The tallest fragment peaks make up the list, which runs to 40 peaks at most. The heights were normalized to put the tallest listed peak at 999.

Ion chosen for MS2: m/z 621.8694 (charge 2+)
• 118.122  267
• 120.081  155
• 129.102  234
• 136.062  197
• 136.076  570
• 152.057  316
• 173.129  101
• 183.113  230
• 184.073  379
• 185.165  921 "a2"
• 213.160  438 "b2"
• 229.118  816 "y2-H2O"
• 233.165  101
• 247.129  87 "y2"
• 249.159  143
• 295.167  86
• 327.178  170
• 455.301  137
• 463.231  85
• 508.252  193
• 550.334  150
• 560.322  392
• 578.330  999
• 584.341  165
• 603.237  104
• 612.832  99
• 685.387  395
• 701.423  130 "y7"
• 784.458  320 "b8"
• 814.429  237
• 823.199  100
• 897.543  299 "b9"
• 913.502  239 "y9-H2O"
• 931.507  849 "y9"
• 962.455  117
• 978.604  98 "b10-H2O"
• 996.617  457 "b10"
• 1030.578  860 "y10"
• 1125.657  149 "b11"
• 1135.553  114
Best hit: VLVTEKGGLVEV
Match probability: 99%
Modified residues: none
Chemical formula: C56H99N13O18
Calculated mass: 1241.7231 Da
Error: +0.9 ppm
Share of listed intensity explained: 48%
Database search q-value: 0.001
Protein's organism: Homo sapiens

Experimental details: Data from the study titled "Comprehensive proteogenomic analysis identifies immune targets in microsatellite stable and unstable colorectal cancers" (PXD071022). Taxon: Homo sapiens. Sample details: material: primary tumor tissue (rectum); clinical group: rectum adenocarcinoma; extract: HLA class I peptides (W6/32 immunoprecipitation). Sample preparation did not include digestion with a protease. For these measurements the instrument was Orbitrap Ascend.